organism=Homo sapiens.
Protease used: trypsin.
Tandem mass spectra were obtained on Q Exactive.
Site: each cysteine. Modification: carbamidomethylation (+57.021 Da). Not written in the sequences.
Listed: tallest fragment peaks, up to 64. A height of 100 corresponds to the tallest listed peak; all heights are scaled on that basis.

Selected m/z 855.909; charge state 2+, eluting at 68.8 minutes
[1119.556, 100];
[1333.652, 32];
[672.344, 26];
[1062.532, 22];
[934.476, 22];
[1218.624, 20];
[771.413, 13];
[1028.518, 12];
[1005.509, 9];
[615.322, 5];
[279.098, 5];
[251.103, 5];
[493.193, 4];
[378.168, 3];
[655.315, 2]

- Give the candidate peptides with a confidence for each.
  #1 DYVDVGGAYVGPTQNR (confidence 99%)

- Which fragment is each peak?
  251.103 a2 | 279.098 b2 | 378.168 b3 | 493.193 b4 | 615.322 y5 | 655.315 y6-17 | 672.344 y6 | 771.413 y7 | 934.476 y8 | 1005.509 y9 | 1062.532 y10 | 1119.556 y11 | 1218.624 y12 | 1333.652 y13

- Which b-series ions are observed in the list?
  b2, b3 and b4.